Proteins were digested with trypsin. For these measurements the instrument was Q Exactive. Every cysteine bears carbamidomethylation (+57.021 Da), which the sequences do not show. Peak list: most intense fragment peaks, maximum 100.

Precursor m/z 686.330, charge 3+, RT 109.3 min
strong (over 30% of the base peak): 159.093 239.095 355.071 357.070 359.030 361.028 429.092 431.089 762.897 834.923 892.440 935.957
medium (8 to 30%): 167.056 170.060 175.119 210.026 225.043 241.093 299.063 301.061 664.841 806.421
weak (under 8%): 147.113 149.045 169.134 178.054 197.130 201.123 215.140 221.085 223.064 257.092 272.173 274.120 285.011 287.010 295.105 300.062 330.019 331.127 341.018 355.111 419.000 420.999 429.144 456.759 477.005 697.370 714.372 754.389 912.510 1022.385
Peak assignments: y1+ +R (175.119); y7+ (912.510); y7++ (456.759); y11++ (664.841); y12++ +V (714.372); y13++ +P (762.897); y14++ +S (806.421); y15++ +G (834.923); y16++ +D (892.440); y17++ +S (935.957); b2+ +WS (274.120); y13-NH3++ (754.389); imm. W (159.093)
Best candidate: WSDGSPVTAEDFAYSLRR (99%)
PTMs: none
Molecular formula: C91H133N25O30
Monoisotopic mass: 2055.9650 Da
Matched intensity: 29%
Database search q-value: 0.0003
Observed mass: 2055.968 Da